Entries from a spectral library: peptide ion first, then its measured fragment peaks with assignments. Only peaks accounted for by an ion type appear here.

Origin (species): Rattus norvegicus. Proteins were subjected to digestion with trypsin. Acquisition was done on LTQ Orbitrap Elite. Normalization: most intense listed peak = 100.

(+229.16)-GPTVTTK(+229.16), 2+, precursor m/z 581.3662
[
(230.170,100) tag ion
(259.197,10) a1
(287.191,24) b1
(298.175,3) internal PTV
(376.276,26) y1
(457.297,4) a3
(477.323,14) y2
(485.292,8) b3
(556.366,13) a4
(566.349,4) b4-H2O
(572.358,4) p-H2O++
(578.370,34) y3
(584.360,20) b4
(677.438,10) y4
(685.410,14) b5
(758.462,4) a6
(778.490,4) y5
(786.457,6) b6
(875.540,21) y6
]
Assignment confidence: 99%

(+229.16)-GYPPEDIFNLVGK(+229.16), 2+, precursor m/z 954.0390
[
(230.170,63) tag ion
(287.191,64) b1
(422.260,72) a2
(433.297,55) y2
(450.255,100) b2
(532.370,28) y3
(552.269,23) internal PPEDI
(645.455,29) y4
(729.421,20) y11++
(729.925,26) y11++ M+1
(759.501,22) y5
(888.431,36) b6
(906.575,30) y6
(1262.652,20) b9
(1457.860,21) y11
(1458.860,24) y11 M+1
]
Assignment confidence: 99%

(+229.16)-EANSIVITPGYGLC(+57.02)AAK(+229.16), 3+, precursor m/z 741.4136
[
(133.043,8) imm(C(cam))
(136.076,18) imm(Y)
(155.081,26) internal PG
(171.113,6) internal GL
(199.107,5) internal TP
(213.159,4) internal IV
(215.139,11) internal IT
(221.092,5) internal GY
(230.170,47) tag ion
(278.113,6) internal GYG
(314.207,6) internal VIT
(318.145,11) internal PGY
(359.212,8) b1
(375.166,21) internal PGYG
(376.276,48) y1
(391.198,5) internal GYGL
(430.251,6) b2
(447.313,53) y2
(488.253,7) internal PGYGL
(518.350,43) y3
(544.293,13) b3
(583.316,15) y9++
(603.332,7) a4
(613.313,15) b4-H2O
(631.325,81) b4
(678.380,64) y4
(716.412,18) a5
(726.401,10) b5-H2O
(744.409,86) b5
(791.464,12) y5
(815.478,7) a6
(843.478,100) b6
(848.485,28) y6
(956.560,37) b7
(1011.555,7) y7
(1057.610,18) b8
(1068.571,13) y8
(1165.624,46) y9
]
Assignment confidence: 99%